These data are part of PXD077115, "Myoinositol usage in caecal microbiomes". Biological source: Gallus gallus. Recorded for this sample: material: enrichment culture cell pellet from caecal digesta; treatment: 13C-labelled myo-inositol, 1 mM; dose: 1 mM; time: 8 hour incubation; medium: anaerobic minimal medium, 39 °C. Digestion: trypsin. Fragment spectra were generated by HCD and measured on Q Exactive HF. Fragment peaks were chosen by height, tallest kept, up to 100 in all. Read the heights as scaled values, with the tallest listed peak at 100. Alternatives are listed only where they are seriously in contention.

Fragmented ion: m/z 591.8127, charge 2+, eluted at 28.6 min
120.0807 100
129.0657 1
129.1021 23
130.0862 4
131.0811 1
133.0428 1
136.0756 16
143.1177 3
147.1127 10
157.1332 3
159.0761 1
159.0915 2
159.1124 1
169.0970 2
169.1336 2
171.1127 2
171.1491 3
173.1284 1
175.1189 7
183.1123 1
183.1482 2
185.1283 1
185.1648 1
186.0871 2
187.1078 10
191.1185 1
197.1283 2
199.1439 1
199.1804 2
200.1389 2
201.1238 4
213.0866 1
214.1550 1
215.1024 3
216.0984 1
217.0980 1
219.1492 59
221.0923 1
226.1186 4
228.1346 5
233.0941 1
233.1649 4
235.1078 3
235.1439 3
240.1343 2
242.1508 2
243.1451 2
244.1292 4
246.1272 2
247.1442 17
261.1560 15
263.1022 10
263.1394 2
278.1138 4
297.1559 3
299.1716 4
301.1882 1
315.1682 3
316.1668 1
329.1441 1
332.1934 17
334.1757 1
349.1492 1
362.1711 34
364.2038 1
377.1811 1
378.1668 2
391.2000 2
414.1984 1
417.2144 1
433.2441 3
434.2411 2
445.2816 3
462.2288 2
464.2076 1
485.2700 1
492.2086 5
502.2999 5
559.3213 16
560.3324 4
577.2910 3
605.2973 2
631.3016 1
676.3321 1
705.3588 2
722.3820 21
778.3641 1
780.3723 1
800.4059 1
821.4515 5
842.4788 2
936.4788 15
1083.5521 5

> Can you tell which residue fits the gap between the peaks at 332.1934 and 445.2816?
Observed 113.0882, residue mass 113.0841, matched to leucine or isoleucine (L/I).

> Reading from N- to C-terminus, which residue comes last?
Lysine (K).

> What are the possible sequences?
VFDVYGGIANK (99%)

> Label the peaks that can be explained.
120.08 -> imm F | 129.10 -> y1-H2O | 130.09 -> y1-NH3 | 136.08 -> imm Y | 143.12 -> GI-CO internal | 147.11 -> y1 | 157.13 -> IA-CO internal | 171.11 -> GI internal | 185.13 -> IA internal | 186.09 -> AN internal | 187.11 -> DV-CO internal | 215.10 -> DV internal | 219.15 -> a2 | 221.09 -> YG internal | 228.13 -> GGI internal | 235.11 -> FD-CO internal | 235.14 -> VY-CO internal | 242.15 -> GIA internal | 243.15 -> y2-H2O | 244.13 -> y2-NH3 | 247.14 -> b2 | 261.16 -> y2 | 263.10 -> FD internal | 263.14 -> VY internal | 278.11 -> YGG internal | 299.17 -> IAN internal | 315.17 -> y3-NH3 | 332.19 -> y3 | 334.18 -> a3 | 362.17 -> b3 | 377.18 -> VYGG internal | 378.17 -> DVY internal | 391.20 -> YGGI internal | 445.28 -> y4 | 485.27 -> y5-NH3 | 502.30 -> y5 | 559.32 -> y6 | 705.36 -> y7-NH3 | 722.38 -> y7 | 821.45 -> y8 | 936.48 -> y9 | 1083.55 -> y10

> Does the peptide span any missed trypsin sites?
Missed cleavages: none.

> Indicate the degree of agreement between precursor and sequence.
Theory gives m/z 591.8113; the error is then +2.3 ppm.

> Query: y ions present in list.
y1, y2, y3, y4, y5, y6, y7, y8, y9 and y10.

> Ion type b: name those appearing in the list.
b2 and b3.